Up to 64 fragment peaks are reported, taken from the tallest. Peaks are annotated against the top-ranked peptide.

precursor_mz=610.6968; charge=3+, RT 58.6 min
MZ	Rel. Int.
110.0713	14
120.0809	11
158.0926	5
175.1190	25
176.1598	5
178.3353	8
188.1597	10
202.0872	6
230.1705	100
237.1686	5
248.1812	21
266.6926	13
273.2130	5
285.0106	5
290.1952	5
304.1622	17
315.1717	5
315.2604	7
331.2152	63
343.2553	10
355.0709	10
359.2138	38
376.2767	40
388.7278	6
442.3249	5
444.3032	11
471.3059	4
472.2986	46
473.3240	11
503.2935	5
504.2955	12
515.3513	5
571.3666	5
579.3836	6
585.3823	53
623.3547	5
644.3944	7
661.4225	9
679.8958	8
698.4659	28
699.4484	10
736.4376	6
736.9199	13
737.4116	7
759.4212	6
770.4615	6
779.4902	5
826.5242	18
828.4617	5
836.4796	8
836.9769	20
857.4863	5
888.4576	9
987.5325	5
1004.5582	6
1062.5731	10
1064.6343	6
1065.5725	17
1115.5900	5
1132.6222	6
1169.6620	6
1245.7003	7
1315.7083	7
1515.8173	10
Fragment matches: cleaved tag = 230.1705; y2 2+ = 266.6926; y3 2+ = 331.2152; b1 = 359.2138; y1 = 376.2767; y4 2+ = 388.7278; a2 = 444.3032; b2 = 472.2986; y2-NH3 = 515.3513; b3 = 585.3823; y8 2+ = 623.3547; y3-NH3 = 644.3944; y3 = 661.4225; y9 2+ = 679.8958; b4 = 698.4659; y10 2+ = 736.4376; y4-NH3 = 759.4212; b5 = 826.5242; y5-NH3 = 888.4576; y6-NH3 = 987.5325; y6 = 1004.5582; y7-NH3 = 1115.5900; y7 = 1132.6222; b8 = 1169.6620; y8 = 1245.7003
Best candidate: (tmt)-EILLQVEDERK(tmt), very high
PTMs: a TMT 6/10/11-plex tag on the N-terminus and a TMT 6/10/11-plex tag on K11
Elemental formula: C75[13C]8H142N18[15N]2O25
Monoisotopic mass: 1829.0664 Da
Mass error: +1.2 ppm
Cleavages seen: 9 of 10
Source protein: Myosin-11 (MYH11, P35749)
Location: 1853-1863
Order not fixed by the main ion series: V6-E7

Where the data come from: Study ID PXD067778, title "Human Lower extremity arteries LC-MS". Taxonomy: Homo sapiens. Lower extremity artery tissue from amputations; proteins digested and TMT6-labelled, pooled, analysed by LC-MS/MS on a TripleTOF 5600 with a 95 min gradient, two repeat injections. Experimental condition: material: lower extremity artery. Proteins were subjected to digestion with trypsin. How were the spectra acquired? On TripleTOF 5600, using HCD.